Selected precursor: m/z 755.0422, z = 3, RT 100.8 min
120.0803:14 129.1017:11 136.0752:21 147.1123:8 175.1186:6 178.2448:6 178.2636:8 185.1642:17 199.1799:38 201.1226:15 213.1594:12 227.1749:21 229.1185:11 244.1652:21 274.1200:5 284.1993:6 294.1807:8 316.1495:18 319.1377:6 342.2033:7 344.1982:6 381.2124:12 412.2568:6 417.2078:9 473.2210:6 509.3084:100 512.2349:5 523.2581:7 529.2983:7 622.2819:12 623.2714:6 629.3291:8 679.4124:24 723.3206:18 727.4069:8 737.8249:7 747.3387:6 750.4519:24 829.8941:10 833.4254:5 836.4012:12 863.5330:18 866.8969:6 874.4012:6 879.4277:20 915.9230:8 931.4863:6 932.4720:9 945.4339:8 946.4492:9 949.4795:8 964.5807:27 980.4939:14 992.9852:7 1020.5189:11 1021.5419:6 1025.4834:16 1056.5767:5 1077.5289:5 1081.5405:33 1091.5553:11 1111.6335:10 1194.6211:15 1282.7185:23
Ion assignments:
- y1+, 147.1123
- y7+, 723.3206
- y8+, 836.4012
- y9+, 949.4795
- y10+, 1020.5189
- y11+, 1091.5553
- b5+, 512.2349
- b9+, 874.4012
- b10+, 945.4339
- y1-H2O+, 129.1017
- y5-H2O++, 274.1200
- y9-H2O+, 931.4863
- y9-NH3+, 932.4720
- immonium Y, 136.0752
Match: PDEAVAYGAAVQAAILTGDESSK
Confidence in the match: probable
Alternative assignments: none
Formula: C97H155N25O37
Matched intensity: 17%
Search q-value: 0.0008
Precursor neutral mass: 2262.105 Da
Cleavage: one end was not made by the enzyme
Order not fixed by the main ion series: P1-V5, A6-A9, V11-Q12, T17-S22

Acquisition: The sample: organism: Saccharomyces cerevisiae. The protease here was trypsin. The fragmentation method was HCD.